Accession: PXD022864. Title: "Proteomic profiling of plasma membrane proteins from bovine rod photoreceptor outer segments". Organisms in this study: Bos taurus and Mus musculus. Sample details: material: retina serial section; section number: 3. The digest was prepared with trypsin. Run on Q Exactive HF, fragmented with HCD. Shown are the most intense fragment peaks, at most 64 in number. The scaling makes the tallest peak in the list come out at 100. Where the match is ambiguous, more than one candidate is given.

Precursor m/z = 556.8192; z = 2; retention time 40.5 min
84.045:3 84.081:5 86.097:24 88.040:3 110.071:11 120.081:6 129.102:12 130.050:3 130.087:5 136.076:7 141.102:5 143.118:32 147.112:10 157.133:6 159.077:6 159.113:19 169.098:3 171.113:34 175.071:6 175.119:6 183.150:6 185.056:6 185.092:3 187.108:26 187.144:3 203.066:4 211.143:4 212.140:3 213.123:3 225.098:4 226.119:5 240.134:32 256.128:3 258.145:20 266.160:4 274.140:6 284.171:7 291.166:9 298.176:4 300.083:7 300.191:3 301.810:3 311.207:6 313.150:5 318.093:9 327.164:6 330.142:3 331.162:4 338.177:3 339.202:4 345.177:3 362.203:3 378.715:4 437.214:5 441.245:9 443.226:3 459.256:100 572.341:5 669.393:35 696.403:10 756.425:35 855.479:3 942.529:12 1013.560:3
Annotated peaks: 84.081 [immonium K-NH3], 86.097 [immonium L/I], 129.102 [y1-H2O], 130.087 [y1-NH3], 141.102 [int PA-CO], 143.118 [a2], 147.112 [y1], 159.077 [int AS], 159.113 [int SV-CO], 169.098 [int PA], 171.113 [b2], 183.150 [int PI-CO], 185.092 [int SP], 187.108 [int SV], 211.143 [int PI], 226.119 [int PAG], 240.134 [b3-H2O], 258.145 [b3], 274.140 [y3-NH3], 291.166 [y3], 298.176 [int SPI], 313.150 [int PAGS], 339.202 [b4-H2O], 345.177 [y4-NH3], 362.203 [y4], 378.715 [y8++], 441.245 [y5-H2O], 459.256 [y5], 572.341 [y6], 669.393 [y7], 756.425 [y8], 942.529 [y10], 1013.560 [y11]
Candidate sequences:
1) VASVSPIPAGSK	99%
Modified residues: none
Backbone bonds with an ion: 10 of 11
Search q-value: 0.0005
Observed mass: 1111.624 Da
Specificity: one end was not made by the enzyme
Order taken from the database: G10-S11